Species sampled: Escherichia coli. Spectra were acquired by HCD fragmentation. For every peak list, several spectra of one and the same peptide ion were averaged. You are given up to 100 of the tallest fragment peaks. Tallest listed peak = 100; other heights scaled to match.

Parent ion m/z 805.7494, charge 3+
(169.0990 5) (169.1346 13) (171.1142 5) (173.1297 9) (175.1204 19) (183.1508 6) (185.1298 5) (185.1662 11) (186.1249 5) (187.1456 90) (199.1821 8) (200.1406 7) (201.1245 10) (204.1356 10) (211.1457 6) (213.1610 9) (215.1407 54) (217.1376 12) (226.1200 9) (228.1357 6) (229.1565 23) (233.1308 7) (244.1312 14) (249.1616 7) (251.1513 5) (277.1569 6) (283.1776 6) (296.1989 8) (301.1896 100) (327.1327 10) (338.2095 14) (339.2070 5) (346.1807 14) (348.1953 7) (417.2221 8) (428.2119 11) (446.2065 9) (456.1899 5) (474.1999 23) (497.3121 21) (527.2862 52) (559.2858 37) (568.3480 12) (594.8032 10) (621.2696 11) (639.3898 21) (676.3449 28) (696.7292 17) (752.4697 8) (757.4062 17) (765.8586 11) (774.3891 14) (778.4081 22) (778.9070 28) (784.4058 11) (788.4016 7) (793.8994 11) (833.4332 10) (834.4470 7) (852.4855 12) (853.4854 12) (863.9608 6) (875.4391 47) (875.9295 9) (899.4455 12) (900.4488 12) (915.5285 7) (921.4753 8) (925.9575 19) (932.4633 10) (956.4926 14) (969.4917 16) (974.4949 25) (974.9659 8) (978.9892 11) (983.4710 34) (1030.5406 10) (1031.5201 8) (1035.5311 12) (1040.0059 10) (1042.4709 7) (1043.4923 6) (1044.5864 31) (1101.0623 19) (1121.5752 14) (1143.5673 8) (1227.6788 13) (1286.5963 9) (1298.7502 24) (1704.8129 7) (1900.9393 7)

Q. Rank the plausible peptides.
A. TIMLDDGRQINGADYLAAPVPGK 99%

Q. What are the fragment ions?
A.
y2-18: 186.1249
a2: 187.1456
y2: 204.1356
b2: 215.1407
y5(2+): 249.1616
y3-18: 283.1776
y3: 301.1896
int. AAPV: 339.2070
b3: 346.1807
int. YLA: 348.1953
y5: 497.3121
y6: 568.3480
y7: 639.3898
y8: 752.4697
y15(2+): 757.4062
y17(2+): 863.9608
y9: 915.5285
y18(2+): 921.4753
y19(2+): 978.9892
y10: 1030.5406
y20(2+): 1035.5311
y21(2+): 1101.0623
b10: 1143.5673
b18-18: 1900.9393

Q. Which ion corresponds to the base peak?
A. Ion: y3. m/z: 301.1896. Corresponds to the last 3 residues (PGK), charge 1+.